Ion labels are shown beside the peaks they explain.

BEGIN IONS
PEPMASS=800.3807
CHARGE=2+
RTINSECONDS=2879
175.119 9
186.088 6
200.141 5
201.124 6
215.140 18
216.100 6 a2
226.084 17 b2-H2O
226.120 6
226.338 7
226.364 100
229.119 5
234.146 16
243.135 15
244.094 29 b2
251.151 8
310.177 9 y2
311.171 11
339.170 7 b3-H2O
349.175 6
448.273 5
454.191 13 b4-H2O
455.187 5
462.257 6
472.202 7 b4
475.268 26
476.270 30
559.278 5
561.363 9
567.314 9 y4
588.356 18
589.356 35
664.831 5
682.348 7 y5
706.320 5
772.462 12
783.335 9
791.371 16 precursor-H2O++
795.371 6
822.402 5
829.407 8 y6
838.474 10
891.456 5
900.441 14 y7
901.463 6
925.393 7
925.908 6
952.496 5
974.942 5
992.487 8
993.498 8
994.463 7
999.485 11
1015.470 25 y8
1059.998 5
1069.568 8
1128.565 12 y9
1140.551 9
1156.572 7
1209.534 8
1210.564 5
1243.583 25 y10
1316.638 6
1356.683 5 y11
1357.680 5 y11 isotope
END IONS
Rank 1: ENIDIDAFDKEYK
Confidence: almost certain, 99%
Alternative assignments: n/a
Mods: none | Intensity explained: 29% | Backbone bonds with an ion: 9 of 12 | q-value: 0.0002 | Precursor neutral mass: 1598.747 Da | Residues the ladder does not order: E1-N2, K10-E11, Y12-K13

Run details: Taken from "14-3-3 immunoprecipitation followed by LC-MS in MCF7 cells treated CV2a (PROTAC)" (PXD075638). Sample: Homo sapiens. Experimental condition: strain: MCF7; material: cells; extract: pan-14-3-3 immunoprecipitation. Proteolytic enzyme: trypsin. Precursors were fragmented using HCD; instrument: Orbitrap Exploris 480.